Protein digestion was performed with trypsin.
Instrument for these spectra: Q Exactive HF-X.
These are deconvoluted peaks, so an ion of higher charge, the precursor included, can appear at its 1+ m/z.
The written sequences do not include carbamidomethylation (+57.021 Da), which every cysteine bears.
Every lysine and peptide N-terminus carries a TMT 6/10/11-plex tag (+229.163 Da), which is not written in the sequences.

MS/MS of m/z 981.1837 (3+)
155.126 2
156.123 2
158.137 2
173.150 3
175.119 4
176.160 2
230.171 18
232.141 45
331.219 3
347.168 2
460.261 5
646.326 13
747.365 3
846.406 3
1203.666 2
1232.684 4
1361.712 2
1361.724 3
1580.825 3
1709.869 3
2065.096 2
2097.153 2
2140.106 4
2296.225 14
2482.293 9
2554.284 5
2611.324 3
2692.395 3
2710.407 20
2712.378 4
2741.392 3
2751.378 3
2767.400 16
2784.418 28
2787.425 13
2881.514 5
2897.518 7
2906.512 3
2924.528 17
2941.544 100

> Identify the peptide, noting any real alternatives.
TEADAEKTFEEKQGTEIDGR
Match confidence: 99%

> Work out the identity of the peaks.
y1 (175.119) | tag ion (230.171) | y2 (232.141) | b1 (331.219) | y3 (347.168) | b2 (460.261) | b4 (646.326) | y7 (747.365) | b6 (846.406) | b7 (1203.666) | y9 (1232.684) | y10 (1361.724) | b10 (1580.825) | b11 (1709.869) | y16 (2296.225) | b16 (2482.293) | y19 (2611.324) | b18-18 (2692.395) | b18 (2710.407) | precursor (2941.544)